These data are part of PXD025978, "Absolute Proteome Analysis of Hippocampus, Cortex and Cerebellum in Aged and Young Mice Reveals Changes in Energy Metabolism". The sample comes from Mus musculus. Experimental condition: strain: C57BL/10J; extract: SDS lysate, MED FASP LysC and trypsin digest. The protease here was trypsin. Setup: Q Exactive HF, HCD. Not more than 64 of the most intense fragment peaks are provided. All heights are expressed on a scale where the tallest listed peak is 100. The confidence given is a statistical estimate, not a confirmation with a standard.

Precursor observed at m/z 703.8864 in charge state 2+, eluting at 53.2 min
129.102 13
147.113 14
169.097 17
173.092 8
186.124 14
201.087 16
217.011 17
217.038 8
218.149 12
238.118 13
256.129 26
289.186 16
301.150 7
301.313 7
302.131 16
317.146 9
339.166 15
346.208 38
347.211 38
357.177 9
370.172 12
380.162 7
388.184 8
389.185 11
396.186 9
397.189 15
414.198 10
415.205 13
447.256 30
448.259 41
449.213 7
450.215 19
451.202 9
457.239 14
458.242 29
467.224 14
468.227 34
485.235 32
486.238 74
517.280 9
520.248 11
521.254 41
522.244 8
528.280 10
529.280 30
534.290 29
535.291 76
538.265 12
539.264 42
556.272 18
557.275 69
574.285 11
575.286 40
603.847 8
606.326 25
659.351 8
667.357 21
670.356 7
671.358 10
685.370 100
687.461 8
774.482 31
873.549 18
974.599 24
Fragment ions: y1 +K 147.113 | y7 774.482 | y8 +V 873.549 | y9 +T 974.599 | y11 2+ +TM 603.847 | b2 +AE 201.087 | b3 +T 302.131 | y1-H2O 129.102 | a2 173.092
Candidate: AETMTVSSLAIRK
Match confidence: good, 90%
Mods: none | Error: -1.2 ppm | Explained intensity: 11% | Taxon: Mus musculus | Order taken from the database: A1-E2, S7-R12